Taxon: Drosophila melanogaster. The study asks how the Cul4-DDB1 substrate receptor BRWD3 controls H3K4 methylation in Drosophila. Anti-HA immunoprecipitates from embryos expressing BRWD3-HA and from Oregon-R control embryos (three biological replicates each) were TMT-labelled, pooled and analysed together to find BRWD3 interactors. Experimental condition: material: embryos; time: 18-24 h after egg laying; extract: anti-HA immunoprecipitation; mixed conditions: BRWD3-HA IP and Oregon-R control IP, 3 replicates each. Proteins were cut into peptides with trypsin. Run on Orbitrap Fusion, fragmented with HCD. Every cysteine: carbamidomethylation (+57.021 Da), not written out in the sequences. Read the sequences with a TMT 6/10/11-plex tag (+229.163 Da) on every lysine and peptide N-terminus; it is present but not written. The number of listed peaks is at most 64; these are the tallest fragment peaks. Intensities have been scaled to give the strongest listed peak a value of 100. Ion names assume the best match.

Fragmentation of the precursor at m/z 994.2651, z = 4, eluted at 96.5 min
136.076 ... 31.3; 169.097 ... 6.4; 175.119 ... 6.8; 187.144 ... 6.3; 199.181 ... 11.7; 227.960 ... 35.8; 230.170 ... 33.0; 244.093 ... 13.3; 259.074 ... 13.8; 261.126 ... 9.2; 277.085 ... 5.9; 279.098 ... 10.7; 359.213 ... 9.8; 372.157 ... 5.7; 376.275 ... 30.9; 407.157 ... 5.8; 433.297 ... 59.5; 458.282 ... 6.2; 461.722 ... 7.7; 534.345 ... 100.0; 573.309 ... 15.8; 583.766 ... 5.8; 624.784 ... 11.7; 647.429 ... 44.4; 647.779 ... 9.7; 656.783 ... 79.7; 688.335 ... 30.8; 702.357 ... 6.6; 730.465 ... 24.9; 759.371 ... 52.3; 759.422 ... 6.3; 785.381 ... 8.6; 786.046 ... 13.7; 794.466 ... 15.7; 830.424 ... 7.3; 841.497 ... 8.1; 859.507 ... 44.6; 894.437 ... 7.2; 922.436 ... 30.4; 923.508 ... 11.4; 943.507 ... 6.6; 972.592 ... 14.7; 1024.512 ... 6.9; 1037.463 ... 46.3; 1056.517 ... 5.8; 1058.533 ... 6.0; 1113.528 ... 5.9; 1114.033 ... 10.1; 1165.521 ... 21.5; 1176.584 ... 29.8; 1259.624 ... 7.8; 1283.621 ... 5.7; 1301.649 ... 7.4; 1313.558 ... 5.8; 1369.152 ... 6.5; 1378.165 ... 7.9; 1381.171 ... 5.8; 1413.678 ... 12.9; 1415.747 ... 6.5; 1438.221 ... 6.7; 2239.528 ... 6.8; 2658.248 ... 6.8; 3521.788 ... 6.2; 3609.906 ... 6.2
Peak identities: 136.08: immonium Y, 230.17: cleaved tag, 244.09: internal DQ, 259.07: internal EM[Oxidation]-H2O, 261.13: internal M[Oxidation]L, 277.09: internal EM[Oxidation], 279.10: internal YD, 359.21: b1, 376.28: y1, 407.16: internal YDQ, 433.30: y2, 458.28: b2, 534.35: y3, 573.31: b3, 647.43: y4, 688.34: b4, 730.47: y5-CH4SO, 759.37: b5, 794.47: y5, 859.51: y6-CH4SO, 894.44: a6, 922.44: b6, 923.51: y6, 972.59: y7-CH4SO, 1037.46: b7, 1056.52: b14++, 1113.53: b15++, 1114.03: b15++ 13C, 1165.52: b8, 1369.15: b20-NH3++
Peptide call: EVDDAYDQM[Oxidation]VIDDKNQIDTAALIEM[Oxidation]LTGK, 99%
Modifications: oxidation on M9 and oxidation on M25; Formula: C162[13C]12H284N37[15N]3O60S2; Calculated mass: 3973.0157 Da; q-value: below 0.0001